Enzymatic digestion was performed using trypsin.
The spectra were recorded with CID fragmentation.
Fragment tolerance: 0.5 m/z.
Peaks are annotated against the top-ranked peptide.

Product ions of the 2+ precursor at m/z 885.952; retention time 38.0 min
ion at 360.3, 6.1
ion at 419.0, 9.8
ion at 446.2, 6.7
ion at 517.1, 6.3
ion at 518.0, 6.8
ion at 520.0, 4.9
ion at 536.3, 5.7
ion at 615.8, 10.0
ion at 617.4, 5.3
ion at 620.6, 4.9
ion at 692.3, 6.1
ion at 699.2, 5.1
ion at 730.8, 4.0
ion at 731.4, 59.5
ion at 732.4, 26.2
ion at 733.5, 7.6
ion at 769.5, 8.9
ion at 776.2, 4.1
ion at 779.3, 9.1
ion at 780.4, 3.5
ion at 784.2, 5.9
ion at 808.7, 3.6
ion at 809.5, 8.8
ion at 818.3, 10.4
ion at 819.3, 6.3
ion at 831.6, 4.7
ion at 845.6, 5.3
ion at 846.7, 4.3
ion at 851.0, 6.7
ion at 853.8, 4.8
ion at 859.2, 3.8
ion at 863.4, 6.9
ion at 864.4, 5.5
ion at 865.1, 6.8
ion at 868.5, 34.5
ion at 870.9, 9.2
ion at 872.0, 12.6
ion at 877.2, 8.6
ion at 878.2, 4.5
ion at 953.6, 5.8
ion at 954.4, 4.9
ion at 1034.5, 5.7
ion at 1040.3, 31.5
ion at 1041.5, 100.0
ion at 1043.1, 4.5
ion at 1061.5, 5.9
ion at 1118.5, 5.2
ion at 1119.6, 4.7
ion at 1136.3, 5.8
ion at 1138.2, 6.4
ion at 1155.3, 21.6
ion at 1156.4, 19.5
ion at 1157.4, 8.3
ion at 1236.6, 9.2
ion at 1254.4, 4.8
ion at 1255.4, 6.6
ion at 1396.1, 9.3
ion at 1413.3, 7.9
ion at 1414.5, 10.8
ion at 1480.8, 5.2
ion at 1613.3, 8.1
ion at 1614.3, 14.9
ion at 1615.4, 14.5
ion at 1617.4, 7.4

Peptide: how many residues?
Residues: 13.

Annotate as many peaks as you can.
446.2  b2
517.1  b3
536.3  y2
617.4  y3-H2O
692.3  y4
731.4  b5
732.4  b5 M+1
779.3  y5
780.4  y5 M+1
818.3  b6
819.3  b6 M+1
953.6  y7
1040.3  y8
1061.5  b9-H2O
1118.5  b10-H2O
1119.6  b10-H2O M+1
1155.3  y9
1156.4  y9 M+1
1236.6  y10-H2O

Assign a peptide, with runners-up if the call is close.
[TMT6plex]-ESAVDSSSSGVC[Carbamidomethyl]K[TMT6plex] [very high]

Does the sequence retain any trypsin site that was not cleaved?
No.

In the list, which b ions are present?
b2, b3, b5 and b6.

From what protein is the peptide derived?
La-related protein 7 (Larp7, Q05CL8, Mus musculus), residues 232 to 244; the same sequence is also encoded elsewhere (other genes: 1).

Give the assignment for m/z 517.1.
It is b3 at m/z 517.1: the first 3 residues (ESA), charge 1+.